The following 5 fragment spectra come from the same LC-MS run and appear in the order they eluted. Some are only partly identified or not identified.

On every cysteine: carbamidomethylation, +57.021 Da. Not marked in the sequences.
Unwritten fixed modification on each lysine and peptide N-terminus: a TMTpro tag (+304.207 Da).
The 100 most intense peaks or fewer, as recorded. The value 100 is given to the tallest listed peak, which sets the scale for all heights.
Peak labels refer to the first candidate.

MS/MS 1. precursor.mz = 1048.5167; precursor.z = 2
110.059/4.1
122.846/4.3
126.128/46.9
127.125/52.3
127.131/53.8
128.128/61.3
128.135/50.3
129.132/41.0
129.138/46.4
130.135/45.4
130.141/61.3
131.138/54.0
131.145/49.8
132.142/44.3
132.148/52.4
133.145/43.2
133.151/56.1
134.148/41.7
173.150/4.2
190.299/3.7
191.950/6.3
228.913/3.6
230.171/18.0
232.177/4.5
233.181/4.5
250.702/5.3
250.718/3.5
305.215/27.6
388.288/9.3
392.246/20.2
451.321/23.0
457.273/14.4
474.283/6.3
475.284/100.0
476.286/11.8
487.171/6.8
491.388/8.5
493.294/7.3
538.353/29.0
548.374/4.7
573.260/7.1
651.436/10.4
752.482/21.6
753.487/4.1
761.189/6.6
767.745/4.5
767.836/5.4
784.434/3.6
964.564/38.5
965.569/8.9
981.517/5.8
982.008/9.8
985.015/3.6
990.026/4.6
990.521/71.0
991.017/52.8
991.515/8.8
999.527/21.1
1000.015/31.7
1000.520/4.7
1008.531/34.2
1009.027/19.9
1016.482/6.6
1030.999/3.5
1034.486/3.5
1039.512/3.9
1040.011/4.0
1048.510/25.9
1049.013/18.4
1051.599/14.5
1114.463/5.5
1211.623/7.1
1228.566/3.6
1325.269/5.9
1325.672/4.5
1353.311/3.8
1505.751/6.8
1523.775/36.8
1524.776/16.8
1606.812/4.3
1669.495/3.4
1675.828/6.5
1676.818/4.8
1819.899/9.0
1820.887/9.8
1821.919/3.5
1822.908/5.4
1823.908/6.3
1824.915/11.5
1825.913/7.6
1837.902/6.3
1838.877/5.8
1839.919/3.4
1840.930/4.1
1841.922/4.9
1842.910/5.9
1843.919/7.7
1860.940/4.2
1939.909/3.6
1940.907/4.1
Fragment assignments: 451.321: y(1) +K, 538.353: y(2) +S, 651.436: y(3) +L, 752.482: y(4) +T, 964.564: y(6) +PD, 1051.599: y(7) +S, 1211.623: y(8) +C, 1325.672: y(9) +N, 1523.775: y(11) +PT, 392.246: b(1) +S, 573.260: b(2) +T[+79.9663], 1505.751: y(11)-H2O, 1606.812: y(12)-H3PO4, 475.284: b(2)-H3PO4, 1034.486: b(7)-H3PO4, 1114.463: b(7)-H2O, 999.527: prec-H3PO4^2+, 1039.512: prec-H2O^2+, 1048.510: prec^2+, 305.215: cleaved tag, 126.128: reporter ion, 127.125: reporter ion, 127.131: reporter ion, 128.128: reporter ion, 128.135: reporter ion, 129.132: reporter ion, 129.138: reporter ion, 130.135: reporter ion, 130.141: reporter ion, 131.138: reporter ion, 131.145: reporter ion, 132.142: reporter ion, 132.148: reporter ion, 133.145: reporter ion, 133.151: reporter ion, 134.148: reporter ion, 476.286: b(2)-H3PO4 isotope, 753.487: y(4) isotope, 965.569: y(6) isotope, 1040.011: prec-H2O^2+ isotope, 1049.013: prec^2+ isotope, 1524.776: y(11) isotope
Suggested sequence: ST[+79.9663]PTNCSPDTLSK (prob. 0.95)
Matched intensity: 71%
Taxon: Mus musculus

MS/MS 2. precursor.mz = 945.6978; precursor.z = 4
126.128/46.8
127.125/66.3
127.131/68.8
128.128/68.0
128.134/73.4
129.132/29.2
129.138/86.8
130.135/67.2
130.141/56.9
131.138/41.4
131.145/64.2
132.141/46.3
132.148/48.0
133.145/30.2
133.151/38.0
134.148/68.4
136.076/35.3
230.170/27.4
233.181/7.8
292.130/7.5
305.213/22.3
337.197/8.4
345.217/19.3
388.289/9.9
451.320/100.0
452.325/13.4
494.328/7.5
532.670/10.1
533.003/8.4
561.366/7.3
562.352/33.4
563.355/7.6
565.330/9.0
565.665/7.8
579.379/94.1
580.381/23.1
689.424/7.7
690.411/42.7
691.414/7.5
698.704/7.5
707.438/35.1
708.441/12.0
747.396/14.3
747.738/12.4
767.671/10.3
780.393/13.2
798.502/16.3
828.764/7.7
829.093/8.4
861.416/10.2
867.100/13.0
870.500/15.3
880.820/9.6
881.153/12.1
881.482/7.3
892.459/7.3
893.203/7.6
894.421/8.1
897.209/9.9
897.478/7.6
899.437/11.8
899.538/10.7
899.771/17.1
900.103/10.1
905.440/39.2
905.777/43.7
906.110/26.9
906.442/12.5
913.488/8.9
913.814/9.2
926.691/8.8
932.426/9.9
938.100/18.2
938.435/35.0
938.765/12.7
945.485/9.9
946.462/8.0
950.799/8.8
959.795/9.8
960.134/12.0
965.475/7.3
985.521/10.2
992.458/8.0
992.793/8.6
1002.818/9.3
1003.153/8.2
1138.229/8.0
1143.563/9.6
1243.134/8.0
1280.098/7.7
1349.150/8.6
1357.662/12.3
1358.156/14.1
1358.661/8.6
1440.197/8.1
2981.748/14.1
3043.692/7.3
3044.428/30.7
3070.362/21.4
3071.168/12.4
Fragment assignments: 451.320: y(1) +K, 579.379: y(2) +Q, 707.438: y(3) +Q, 870.500: y(4) +Y, 985.521: y(5) +D, 565.330: b(6)^3+, 561.366: y(2)-H2O, 562.352: y(2)-NH3, 689.424: y(3)-H2O, 690.411: y(3)-NH3, 798.502: b(6)-H3PO4^2+, 899.538: b(8)-H3PO4^2+, 136.076: imm. Y, 305.213: cleaved tag, 126.128: reporter ion, 127.125: reporter ion, 127.131: reporter ion, 128.128: reporter ion, 128.134: reporter ion, 129.132: reporter ion, 129.138: reporter ion, 130.135: reporter ion, 130.141: reporter ion, 131.138: reporter ion, 131.145: reporter ion, 132.141: reporter ion, 132.148: reporter ion, 133.145: reporter ion, 133.151: reporter ion, 134.148: reporter ion, 452.325: y(1) isotope, 563.355: y(2)-NH3 isotope, 565.665: b(6)^3+ isotope, 580.381: y(2) isotope, 691.414: y(3)-NH3 isotope, 708.441: y(3) isotope
Suggested sequence: EKKS[+79.9663]LDSDES[+79.9663]EDEDDDYQQK (prob. 0.98)
Matched intensity: 64%
Taxon: Mus musculus

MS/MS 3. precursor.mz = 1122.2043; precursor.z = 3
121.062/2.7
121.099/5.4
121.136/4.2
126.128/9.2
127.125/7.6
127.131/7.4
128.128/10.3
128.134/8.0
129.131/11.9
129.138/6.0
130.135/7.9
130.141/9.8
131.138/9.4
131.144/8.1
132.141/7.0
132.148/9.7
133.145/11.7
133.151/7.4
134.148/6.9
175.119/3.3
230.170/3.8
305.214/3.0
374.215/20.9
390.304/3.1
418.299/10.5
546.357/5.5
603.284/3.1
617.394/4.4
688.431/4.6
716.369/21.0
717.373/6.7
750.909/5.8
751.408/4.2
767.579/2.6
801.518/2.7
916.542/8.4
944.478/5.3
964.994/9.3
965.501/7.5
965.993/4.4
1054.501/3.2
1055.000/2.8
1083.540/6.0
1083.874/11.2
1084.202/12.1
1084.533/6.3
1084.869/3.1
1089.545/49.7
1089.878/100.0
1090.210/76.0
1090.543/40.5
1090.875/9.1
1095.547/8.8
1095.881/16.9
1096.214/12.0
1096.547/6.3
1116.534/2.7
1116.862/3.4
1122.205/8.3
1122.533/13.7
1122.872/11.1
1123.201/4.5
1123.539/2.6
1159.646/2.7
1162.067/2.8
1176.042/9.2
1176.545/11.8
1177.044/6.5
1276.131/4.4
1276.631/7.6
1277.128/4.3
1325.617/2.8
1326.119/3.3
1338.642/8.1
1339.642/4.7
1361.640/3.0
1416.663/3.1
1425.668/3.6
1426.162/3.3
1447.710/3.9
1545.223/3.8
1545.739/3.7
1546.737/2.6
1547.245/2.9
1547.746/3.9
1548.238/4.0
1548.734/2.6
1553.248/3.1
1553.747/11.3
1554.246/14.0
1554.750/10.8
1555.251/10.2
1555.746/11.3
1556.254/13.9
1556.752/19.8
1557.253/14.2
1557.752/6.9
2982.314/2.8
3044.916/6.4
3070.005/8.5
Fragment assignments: 175.119: y(1) +R, 374.215: y(4) +AAG, 603.284: y(7) +GGD, 716.369: y(8) +L, 944.478: y(10) +LD, 418.299: b(1) +L, 546.357: b(2) +Q, 617.394: b(3) +A, 688.431: b(4) +A, 801.518: b(5) +L, 916.542: b(6) +D, 750.909: b(12)^2+, 964.994: b(16)^2+, 1338.642: y(15)-H3PO4, 1054.501: y(23)-H3PO4^2+, 1176.042: y(25)-H3PO4^2+, 1325.617: y(28)-H3PO4^2+, 1162.067: b(21)-H3PO4^2+, 1276.131: b(23)-H3PO4^2+, 390.304: a(1), 1089.545: prec-H3PO4^3+, 1116.534: prec-NH3^3+, 1122.205: prec^3+, 305.214: cleaved tag, 126.128: reporter ion, 127.125: reporter ion, 127.131: reporter ion, 128.128: reporter ion, 128.134: reporter ion, 129.131: reporter ion, 129.138: reporter ion, 130.135: reporter ion, 130.141: reporter ion, 131.138: reporter ion, 131.144: reporter ion, 132.141: reporter ion, 132.148: reporter ion, 133.145: reporter ion, 133.151: reporter ion, 134.148: reporter ion, 717.373: y(8) isotope, 751.408: b(12)^2+ isotope, 965.501: b(16)^2+ isotope, 1055.000: y(23)-H3PO4^2+ isotope, 1089.878: prec-H3PO4^3+ isotope, 1090.210: prec-H3PO4^3+ 2nd isotope, 1090.543: prec-H3PO4^3+ 3rd isotope, 1116.862: prec-NH3^3+ isotope, 1122.533: prec^3+ isotope, 1122.872: prec^3+ 2nd isotope, 1123.201: prec^3+ 3rd isotope, 1176.545: y(25)-H3PO4^2+ isotope, 1177.044: y(25)-H3PO4^2+ 2nd isotope, 1276.631: b(23)-H3PO4^2+ isotope, 1277.128: b(23)-H3PO4^2+ 2nd isotope, 1326.119: y(28)-H3PO4^2+ isotope, 1339.642: y(15)-H3PO4 isotope
Suggested sequence: LQAALDNEAGGRPAMEPGNGS[+79.9663]LDLGGDAAGR (prob. 0.99)
Matched intensity: 69%
Taxon: Mus musculus

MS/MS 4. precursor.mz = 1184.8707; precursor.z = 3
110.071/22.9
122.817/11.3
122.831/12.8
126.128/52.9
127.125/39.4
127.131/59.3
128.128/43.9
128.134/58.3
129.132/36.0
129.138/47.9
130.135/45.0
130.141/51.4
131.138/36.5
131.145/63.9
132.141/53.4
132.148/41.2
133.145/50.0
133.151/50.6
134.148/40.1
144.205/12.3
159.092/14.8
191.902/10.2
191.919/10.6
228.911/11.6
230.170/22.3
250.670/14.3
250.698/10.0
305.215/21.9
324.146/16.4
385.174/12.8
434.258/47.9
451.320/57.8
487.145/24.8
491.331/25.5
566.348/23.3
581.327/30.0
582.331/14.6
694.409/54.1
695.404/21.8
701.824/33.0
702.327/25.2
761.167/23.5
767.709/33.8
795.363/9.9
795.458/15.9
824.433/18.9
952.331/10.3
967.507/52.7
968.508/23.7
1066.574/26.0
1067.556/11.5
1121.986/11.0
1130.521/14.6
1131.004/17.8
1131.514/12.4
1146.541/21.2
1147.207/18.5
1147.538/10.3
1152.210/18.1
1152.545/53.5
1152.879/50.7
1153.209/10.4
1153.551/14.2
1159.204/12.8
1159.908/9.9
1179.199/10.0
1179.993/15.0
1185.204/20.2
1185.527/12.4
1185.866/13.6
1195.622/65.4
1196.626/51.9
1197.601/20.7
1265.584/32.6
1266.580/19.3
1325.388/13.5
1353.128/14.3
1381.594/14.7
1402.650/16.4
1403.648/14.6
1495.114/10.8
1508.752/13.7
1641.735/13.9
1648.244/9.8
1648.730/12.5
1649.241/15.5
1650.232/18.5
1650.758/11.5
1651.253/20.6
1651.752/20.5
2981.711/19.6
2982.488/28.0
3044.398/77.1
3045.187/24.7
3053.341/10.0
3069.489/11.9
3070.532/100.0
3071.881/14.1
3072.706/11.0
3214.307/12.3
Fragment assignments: 451.320: y(1) +K, 566.348: y(2) +D, 824.433: y(4) +EE, 434.258: b(1) +E, 581.327: b(2) +F, 694.409: b(3) +I, 795.458: b(4) +T, 967.507: b(6) +GD, 1066.574: b(7) +V, 1195.622: b(8) +E, 1508.752: b(11) +PTD, 1265.584: y(8)-H3PO4, 1402.650: y(9)-H3PO4, 701.824: y(9)-H3PO4^2+, 1152.210: prec-H3PO4^3+, 1179.199: prec-NH3^3+, 385.174: internal PTDA, 110.071: imm. H, 159.092: imm. W, 305.215: cleaved tag, 126.128: reporter ion, 127.125: reporter ion, 127.131: reporter ion, 128.128: reporter ion, 128.134: reporter ion, 129.132: reporter ion, 129.138: reporter ion, 130.135: reporter ion, 130.141: reporter ion, 131.138: reporter ion, 131.145: reporter ion, 132.141: reporter ion, 132.148: reporter ion, 133.145: reporter ion, 133.151: reporter ion, 134.148: reporter ion, 582.331: b(2) isotope, 702.327: y(9)-H3PO4^2+ isotope, 968.508: b(6) isotope, 1152.545: prec-H3PO4^3+ isotope, 1152.879: prec-H3PO4^3+ 2nd isotope, 1153.209: prec-H3PO4^3+ 3rd isotope, 1196.626: b(8) isotope, 1266.580: y(8)-H3PO4 isotope, 1403.648: y(9)-H3PO4 isotope
Suggested sequence: EFITGDVEPTDAESAWHS[+79.9663]ENEEEDK (prob. 0.99)
Matched intensity: 62%
Taxon: Mus musculus

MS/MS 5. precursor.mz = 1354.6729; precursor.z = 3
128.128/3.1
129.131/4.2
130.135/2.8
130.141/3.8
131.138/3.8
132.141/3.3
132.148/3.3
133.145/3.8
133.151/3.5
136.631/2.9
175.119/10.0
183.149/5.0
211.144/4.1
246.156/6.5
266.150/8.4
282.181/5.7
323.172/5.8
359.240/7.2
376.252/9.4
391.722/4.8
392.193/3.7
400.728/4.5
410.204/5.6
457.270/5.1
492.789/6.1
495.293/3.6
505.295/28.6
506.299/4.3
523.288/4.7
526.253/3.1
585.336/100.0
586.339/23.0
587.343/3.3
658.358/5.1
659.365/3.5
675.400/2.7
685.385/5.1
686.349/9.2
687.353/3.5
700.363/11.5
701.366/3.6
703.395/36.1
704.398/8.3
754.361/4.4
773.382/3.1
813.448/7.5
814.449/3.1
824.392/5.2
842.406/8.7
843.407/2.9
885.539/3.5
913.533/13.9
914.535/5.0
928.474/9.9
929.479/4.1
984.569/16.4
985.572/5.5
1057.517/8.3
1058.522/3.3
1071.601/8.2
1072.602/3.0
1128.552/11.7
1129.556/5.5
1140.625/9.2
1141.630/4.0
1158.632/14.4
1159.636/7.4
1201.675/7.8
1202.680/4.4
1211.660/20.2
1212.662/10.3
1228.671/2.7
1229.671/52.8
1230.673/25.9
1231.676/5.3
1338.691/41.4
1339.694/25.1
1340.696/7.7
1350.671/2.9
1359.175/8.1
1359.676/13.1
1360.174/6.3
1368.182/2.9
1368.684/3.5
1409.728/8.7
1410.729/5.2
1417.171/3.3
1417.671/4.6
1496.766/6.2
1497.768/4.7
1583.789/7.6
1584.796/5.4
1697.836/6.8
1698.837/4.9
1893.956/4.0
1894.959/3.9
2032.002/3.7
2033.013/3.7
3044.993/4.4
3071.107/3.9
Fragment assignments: 175.119: y(1) +R, 246.156: y(2) +A, 359.240: y(3) +L, 585.336: y(5) +PE, 700.363: y(6) +D, 813.448: y(7) +I, 928.474: y(8) +D, 1057.517: y(9) +E, 1128.552: y(10) +A, 1338.691: y(12) +PL, 1409.728: y(13) +A, 1496.766: y(14) +S, 1583.789: y(15) +S, 1697.836: y(16) +N, 1893.956: y(18) +PV, 1417.171: y(27)^2+, 376.252: b(1) +A, 505.295: b(2) +E, 703.395: b(4) +PT, 913.533: b(6) +PL, 984.569: b(7) +A, 1071.601: b(8) +S, 1158.632: b(9) +S, 1229.671: b(10) +A, 1368.182: y(27)-H3PO4^2+, 685.385: b(4)-H2O, 1140.625: b(9)-H2O, 1211.660: b(10)-H2O, 675.400: a(4), 885.539: a(6), 1201.675: a(10), 183.149: internal PL-CO, 211.144: internal PL, 266.150: internal APP, 282.181: internal PLA, 323.172: internal PPAG, 410.204: internal PPAGS, 523.288: internal PPAGSL, 526.253: internal PLAED, 128.128: reporter ion, 129.131: reporter ion, 130.135: reporter ion, 130.141: reporter ion, 131.138: reporter ion, 132.141: reporter ion, 132.148: reporter ion, 133.145: reporter ion, 133.151: reporter ion, 506.299: b(2) isotope, 586.339: y(5) isotope, 587.343: y(5) 2nd isotope, 701.366: y(6) isotope, 704.398: b(4) isotope, 814.449: y(7) isotope, 914.535: b(6) isotope, 929.479: y(8) isotope, 985.572: b(7) isotope, 1058.522: y(9) isotope, 1072.602: b(8) isotope, 1129.556: y(10) isotope, 1141.630: b(9)-H2O isotope, 1159.636: b(9) isotope, 1202.680: a(10) isotope, 1212.662: b(10)-H2O isotope, 1230.673: b(10) isotope, 1231.676: b(10) 2nd isotope, 1339.694: y(12) isotope, 1340.696: y(12) 2nd isotope, 1368.684: y(27)-H3PO4^2+ isotope, 1410.729: y(13) isotope, 1417.671: y(27)^2+ isotope, 1497.768: y(14) isotope, 1584.796: y(15) isotope, 1698.837: y(16) isotope, 1894.959: y(18) isotope
Suggested sequence: AEPTPLASSAPPAGSLYSS[+79.9663]PVNSSAPLAEDIDPELAR (prob. 0.80); or AEPTPLASSAPPAGSLYS[+79.9663]SPVNSSAPLAEDIDPELAR (prob. 0.15)
Taxon: Mus musculus

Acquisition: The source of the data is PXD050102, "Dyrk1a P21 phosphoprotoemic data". The sample derives from Mus musculus. The study characterises knock-in mice carrying a human autism-linked Dyrk1a frameshift mutation (I48K) and tests whether early chronic lithium treatment rescues their phenotypes. Whole-brain phospho-proteomes were compared between wild-type and mutant mice, vehicle- or lithium-treated, at postnatal day 21. Only two fraction runs are deposited, so each run likely holds several conditions. Recorded for this sample: material: whole brain; time: postnatal day 21; extract: phosphopeptide immunoaffinity enrichment. Protein digestion was performed with trypsin. Which instrument and fragmentation? Orbitrap Fusion and HCD.